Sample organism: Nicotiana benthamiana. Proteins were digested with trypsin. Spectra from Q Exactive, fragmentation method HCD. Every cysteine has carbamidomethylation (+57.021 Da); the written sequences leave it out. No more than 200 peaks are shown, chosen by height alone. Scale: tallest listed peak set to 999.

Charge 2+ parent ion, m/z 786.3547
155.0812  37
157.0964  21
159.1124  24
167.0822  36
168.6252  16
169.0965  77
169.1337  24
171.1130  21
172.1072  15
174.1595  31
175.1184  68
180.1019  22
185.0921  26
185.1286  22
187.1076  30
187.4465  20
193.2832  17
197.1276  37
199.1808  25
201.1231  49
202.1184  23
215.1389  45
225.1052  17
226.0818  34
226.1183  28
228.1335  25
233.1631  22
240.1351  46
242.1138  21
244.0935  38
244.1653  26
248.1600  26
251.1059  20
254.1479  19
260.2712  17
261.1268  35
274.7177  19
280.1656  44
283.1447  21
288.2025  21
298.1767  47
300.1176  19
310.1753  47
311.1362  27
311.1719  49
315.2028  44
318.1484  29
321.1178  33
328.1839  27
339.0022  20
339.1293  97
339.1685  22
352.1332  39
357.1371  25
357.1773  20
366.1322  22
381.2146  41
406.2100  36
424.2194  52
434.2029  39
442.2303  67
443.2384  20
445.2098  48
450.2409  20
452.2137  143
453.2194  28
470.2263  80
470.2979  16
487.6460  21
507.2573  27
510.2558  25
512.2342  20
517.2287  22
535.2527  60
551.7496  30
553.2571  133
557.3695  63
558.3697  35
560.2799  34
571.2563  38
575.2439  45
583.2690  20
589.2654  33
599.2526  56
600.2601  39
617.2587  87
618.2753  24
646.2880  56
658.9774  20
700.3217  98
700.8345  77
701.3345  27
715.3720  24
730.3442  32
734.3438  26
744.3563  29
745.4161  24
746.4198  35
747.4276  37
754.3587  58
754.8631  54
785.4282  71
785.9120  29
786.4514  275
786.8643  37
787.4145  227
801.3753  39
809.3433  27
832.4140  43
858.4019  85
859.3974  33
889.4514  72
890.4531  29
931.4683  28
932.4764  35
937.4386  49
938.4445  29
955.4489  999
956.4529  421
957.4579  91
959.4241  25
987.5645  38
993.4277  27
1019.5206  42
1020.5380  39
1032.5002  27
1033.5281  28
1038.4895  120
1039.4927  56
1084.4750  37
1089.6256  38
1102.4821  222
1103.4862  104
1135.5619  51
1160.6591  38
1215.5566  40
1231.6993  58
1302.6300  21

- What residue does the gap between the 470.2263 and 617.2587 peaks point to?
  Between the peaks lies a gap of 147.0324, matching methionine (M) with oxidation, for which the residue mass is 147.0354.

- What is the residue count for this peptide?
  A total of 15 residues.

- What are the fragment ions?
  - y2 +YK, 310.1753
- y3 +A, 381.2146
- y4 +E, 510.2558
- y6 +SF, 744.3563
- y7 +G, 801.3753
- y8 +G, 858.4019
- y9 +P, 955.4489
- y10 +M[+15.9949], 1102.4821
- y10(2+), 551.7496
- y11 +L, 1215.5566
- y13(2+) +PS, 700.3217
- b4, 357.1371
- b5 +L, 470.2263
- b6 +M[+15.9949], 617.2587
- y9-H2O, 937.4386
- y10-CH4SO, 1038.4895
- y10-H2O, 1084.4750
- b4-H2O, 339.1293
- b5-H2O, 452.2137
- b6-CH4SO, 553.2571
- b6-H2O, 599.2526
- a3, 242.1138
- a5, 442.2303
- a6, 589.2654
- prec-CH4SO(2+), 754.3587
- internal-GP, 155.0812
- internal-PS-CO, 157.0964
- internal-PS-H2O, 167.0822
- internal-PS, 185.0921
- internal-SL, 201.1231
- internal-LM[+15.9949], 261.1268
- internal-PSL-H2O, 280.1656
- internal-PSL, 298.1767
- internal-PSLM[+15.9949], 445.2098
- internal-PGGSFE, 575.2439
- b5-H2O isotope, 453.2194
- b6-H2O isotope, 600.2601
- prec-CH4SO(2+) isotope, 754.8631
- y8 isotope, 859.3974
- y9-H2O isotope, 938.4445
- y9 isotope, 956.4529
- y9 2nd isotope, 957.4579
- y10-CH4SO isotope, 1039.4927
- y10 isotope, 1103.4862

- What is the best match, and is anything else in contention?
  N[+0.9840]GPSLM[+15.9949]PGGSFEAYK
Confidence in the match: high

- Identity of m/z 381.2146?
  m/z 381.2146 = y3; the last 3 residues (AYK), charge 1+.

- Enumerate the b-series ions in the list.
  b4, b5 and b6.